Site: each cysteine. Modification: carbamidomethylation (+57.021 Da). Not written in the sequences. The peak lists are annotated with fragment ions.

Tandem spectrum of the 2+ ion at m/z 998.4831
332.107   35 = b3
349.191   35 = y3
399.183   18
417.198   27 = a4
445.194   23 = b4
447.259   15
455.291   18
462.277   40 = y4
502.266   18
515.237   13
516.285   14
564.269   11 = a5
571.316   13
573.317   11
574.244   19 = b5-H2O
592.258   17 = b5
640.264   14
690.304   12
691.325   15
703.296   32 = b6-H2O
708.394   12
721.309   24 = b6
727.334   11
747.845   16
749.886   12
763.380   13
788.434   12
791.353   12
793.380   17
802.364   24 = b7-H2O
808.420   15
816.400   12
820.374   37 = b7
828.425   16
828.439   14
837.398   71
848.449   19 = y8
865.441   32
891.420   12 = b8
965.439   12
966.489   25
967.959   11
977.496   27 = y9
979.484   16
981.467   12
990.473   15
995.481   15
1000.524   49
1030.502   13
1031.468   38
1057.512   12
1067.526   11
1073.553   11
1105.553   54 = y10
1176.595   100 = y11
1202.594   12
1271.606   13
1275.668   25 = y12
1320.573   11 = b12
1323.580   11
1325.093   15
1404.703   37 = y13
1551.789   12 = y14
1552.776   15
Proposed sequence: ESDIFEVAQEDGTILAMK
P(correct): 99%
PTMs: none
Chemical formula: C86H138N20O32S
Intensity explained: 46%
Bond coverage: 11 of 17
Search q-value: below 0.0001
Neutral mass: 1994.952 Da
Residues the ladder does not order: E1-D3, D11-G12, T13-I14, A16-K18

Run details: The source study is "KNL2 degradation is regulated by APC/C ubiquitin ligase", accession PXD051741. The sample is from Arabidopsis thaliana. Sample details: extract: IgG bead affinity purification, in-gel tryptic digest. The digest was prepared with trypsin. MS instrument: maXis.